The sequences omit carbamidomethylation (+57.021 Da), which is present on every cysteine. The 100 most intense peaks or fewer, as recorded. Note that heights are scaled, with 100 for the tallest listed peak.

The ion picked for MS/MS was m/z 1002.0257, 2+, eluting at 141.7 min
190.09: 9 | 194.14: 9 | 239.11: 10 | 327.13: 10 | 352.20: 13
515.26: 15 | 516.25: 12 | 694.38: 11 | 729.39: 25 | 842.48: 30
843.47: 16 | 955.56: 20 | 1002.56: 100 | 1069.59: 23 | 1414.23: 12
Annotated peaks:
239.11,b2
327.13,internal NPD
352.20,b3
515.26,b4
729.39,b6
842.48,b7
955.56,b8
1069.59,b9
Peptide: THLYTLILNPDNSFEIL
ID confidence: 90%
Molecular formula: C93H143N21O28 | Calculated monoisotopic mass: 2002.0411 Da | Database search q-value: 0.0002 | Protein match: Calnexin (CANX, P27824) | Location: 235-251 | Precursor neutral mass: 2002.037 Da | Specificity: one end was not made by the enzyme

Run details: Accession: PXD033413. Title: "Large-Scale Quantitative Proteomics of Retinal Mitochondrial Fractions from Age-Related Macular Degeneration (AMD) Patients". The sample material stems from Homo sapiens. Experimental condition: material: retinal pigment epithelium, organelle-enriched fraction; clinical group: no AMD (Minnesota Grading System stage 1). Proteolysis: trypsin. Tandem mass spectra were obtained on Orbitrap Fusion Lumos.